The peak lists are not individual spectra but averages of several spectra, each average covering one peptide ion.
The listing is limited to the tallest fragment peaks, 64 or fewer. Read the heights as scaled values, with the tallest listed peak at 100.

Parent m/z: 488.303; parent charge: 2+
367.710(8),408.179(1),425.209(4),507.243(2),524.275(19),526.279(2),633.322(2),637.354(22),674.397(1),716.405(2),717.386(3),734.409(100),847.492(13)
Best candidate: KLPLVSYR
Estimated confidence: 99%
Other contenders: -
Modifications: none; Theoretical neutral mass: 974.5913 Da; Intensity explained: 96%; Order taken from the database: S6-R8
Assigned peaks: 367.710 [y6++], 408.179 [y3-NH3], 425.209 [y3], 524.275 [y4], 637.354 [y5], 716.405 [y6-H2O], 717.386 [y6-NH3], 734.409 [y6], 847.492 [y7]

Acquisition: The sample was taken from Zea mays. Peptides were fragmented with CID.